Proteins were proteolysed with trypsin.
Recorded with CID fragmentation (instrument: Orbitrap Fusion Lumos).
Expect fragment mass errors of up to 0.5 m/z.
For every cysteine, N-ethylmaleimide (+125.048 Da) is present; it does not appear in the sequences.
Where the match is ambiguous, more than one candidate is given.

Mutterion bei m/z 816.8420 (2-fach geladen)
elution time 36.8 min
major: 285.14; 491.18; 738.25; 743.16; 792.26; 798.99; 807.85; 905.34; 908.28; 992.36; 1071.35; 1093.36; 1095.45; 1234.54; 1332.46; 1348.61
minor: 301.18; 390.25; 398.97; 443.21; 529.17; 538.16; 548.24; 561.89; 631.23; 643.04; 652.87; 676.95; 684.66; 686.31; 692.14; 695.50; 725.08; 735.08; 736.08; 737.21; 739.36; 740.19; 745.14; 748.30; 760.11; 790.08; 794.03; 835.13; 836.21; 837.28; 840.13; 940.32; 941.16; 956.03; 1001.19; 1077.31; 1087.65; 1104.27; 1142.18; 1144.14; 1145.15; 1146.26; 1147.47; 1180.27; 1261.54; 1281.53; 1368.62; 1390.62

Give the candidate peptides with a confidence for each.
FHNYYSEYCPGK
Probability correct: 99%
Other candidates: none

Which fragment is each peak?
y3 301.18
y4 529.17
y5 692.14
y7 908.28
y8 1071.35
y9 1234.54
y10 1348.61
y11++ 743.16
b2 285.14
b3 398.97
b5 725.08
b8 1104.27
b9 1332.46
p-H2O++ 807.85

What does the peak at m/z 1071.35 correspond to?
The peak at m/z 1071.35 is assigned to y8, which represents the last 8 residues (YSEYCPGK), charge 1+.

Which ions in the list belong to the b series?
b2, b3, b5, b8 and b9.